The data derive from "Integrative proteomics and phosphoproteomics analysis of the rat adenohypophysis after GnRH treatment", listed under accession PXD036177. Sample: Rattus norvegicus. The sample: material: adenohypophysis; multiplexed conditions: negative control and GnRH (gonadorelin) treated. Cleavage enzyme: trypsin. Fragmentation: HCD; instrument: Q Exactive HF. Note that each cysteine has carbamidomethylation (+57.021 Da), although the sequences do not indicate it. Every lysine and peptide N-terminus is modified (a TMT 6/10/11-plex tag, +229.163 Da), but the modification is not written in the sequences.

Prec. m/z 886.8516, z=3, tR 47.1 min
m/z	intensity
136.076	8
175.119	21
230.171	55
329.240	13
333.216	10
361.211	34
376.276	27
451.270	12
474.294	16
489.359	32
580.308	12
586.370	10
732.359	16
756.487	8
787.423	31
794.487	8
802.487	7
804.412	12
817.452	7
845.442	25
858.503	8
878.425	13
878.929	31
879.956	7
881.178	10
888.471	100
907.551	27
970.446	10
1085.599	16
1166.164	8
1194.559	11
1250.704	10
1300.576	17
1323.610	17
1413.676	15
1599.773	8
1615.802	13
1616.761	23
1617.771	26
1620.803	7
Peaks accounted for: 376.276 (y1+ +K); 489.359 (y2+ +I); 802.487 (y10++); 907.551 (y12++ +PI); 329.240 (b1+ +V); 732.359 (b4+ +CEN); 845.442 (b5+ +I); 1085.599 (b15++); 1250.704 (b9-NH3+); 817.452 (a5+); 881.178 (precursor-NH3+++); 230.171 (tag ion)
Candidates:
1) VCENIPIVLCGNKVDIK	90%
Formula: C109[13C]12H207N26[15N]3O32S2
Precursor error: +4.2 ppm
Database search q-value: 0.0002
Residues whose order the peaks leave open: C2-N4, P6-I7, V8-D15